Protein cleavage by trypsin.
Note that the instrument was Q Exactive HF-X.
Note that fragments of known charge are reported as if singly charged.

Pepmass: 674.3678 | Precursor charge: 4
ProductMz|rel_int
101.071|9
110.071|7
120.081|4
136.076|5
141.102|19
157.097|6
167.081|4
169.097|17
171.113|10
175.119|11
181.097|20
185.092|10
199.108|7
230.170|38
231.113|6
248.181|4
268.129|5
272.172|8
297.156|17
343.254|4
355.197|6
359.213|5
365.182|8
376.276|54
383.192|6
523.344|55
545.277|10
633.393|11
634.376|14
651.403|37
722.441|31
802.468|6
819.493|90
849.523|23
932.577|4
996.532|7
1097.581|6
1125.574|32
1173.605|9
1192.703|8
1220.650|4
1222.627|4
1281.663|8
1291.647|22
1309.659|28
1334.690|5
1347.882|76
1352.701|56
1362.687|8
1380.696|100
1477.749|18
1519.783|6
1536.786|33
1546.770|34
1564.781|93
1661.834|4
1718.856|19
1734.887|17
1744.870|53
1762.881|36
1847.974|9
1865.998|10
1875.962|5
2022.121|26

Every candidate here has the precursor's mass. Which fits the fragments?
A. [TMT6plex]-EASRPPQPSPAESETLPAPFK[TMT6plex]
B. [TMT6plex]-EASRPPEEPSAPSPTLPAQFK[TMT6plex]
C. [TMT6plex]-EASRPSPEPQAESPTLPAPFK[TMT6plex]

[TMT6plex]-EASRPPEEPSAPSPTLPAQFK[TMT6plex], choice B. b and y ions matched: 3 for A, 17 for B and 3 for C.

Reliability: 0.99
Fragment annotation: imm(Q) (101.071), imm(F) (120.081), AP-CO internal (141.102), PS-CO internal (157.097), PS-H2O internal (167.081), AP internal (169.097), PT-CO internal (171.113), PT-H2O internal (181.097), PS internal (185.092), PT internal (199.108), intact tag (230.170), PAQ internal (297.156), b1 (359.213), y1 (376.276), PSPT internal (383.192), y2 (523.344), y3-H2O (633.393), y3-NH3 (634.376), y3 (651.403), y4 (722.441), y5-NH3 (802.468), y5 (819.493), y6 (932.577), b7 (996.532), a8 (1097.581), b8 (1125.574), b9 (1222.627), a10 (1281.663), b10-H2O (1291.647), b10 (1309.659), a11 (1352.701), b11-H2O (1362.687), b11 (1380.696), b12 (1477.749), a13 (1536.786), b13-H2O (1546.770), b13 (1564.781), b14 (1661.834), a15 (1734.887), b15-H2O (1744.870), b15 (1762.881), a16 (1847.974), b16 (1875.962)